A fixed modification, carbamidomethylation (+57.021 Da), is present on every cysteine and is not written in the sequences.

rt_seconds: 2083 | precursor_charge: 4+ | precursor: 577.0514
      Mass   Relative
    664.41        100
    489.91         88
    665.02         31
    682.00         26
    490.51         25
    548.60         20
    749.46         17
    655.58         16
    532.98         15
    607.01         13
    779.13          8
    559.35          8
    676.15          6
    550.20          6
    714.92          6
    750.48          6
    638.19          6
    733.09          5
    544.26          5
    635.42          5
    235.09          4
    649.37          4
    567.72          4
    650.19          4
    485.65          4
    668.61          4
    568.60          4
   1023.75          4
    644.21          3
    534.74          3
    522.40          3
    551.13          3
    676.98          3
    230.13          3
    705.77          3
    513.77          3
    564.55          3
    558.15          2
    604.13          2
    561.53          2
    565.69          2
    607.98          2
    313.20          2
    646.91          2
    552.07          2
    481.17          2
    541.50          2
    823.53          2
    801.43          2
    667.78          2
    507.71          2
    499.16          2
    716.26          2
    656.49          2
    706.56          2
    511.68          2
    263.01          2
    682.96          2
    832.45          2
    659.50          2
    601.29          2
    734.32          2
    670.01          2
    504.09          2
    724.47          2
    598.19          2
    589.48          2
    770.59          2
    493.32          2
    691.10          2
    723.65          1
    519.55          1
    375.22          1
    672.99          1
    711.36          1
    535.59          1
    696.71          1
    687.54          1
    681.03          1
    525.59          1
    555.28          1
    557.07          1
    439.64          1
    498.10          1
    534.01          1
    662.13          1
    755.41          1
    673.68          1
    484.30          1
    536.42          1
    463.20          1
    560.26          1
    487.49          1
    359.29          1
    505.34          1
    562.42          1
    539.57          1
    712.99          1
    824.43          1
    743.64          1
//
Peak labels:
| m/z | ion |
|---|---|
| 522.40 | y4 |
| 635.42 | y5 |
| 749.46 | y6 |
| 489.91 | y8^2 |
| 668.61 | y11^2 |
| 733.09 | y12^2 |
| 801.43 | y13^2 |
| 682.00 | y17^3 |
| 550.20 | b9^2 |
| 607.01 | b10^2 |
| 664.41 | b11^2 |
| 779.13 | b13^2 |
| 655.58 | b11-18^2 |
| 235.09 | a2 |
| 750.48 | y6+i |
Peptide call: DFNQAKHEEIDTKNLYVIK (near certain, 99%)
Calculated mass: 2304.1750 Da
Precursor mass error: +0.6 ppm
Bonds covered: 10 of 18
Precursor neutral mass: 2304.176 Da
Stretches of unproven order: D1-F2, N3-K6, T12-K13, Y16-K19

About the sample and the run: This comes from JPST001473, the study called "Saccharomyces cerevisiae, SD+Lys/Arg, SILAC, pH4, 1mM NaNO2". Sample from Saccharomyces cerevisiae. Experimental condition: material: whole cells; medium: SD medium pH 4.0 with arginine and lysine; time: 1 h; extract: SDS-PAGE gel slice, trypsin digest; silac mix: light untreated control and heavy 1 mM NaNO2. The peptides come from proteins digested with trypsin. How were the spectra acquired? On LTQ Orbitrap, using CID. Fragment masses are of low resolution, good to about 0.5 m/z.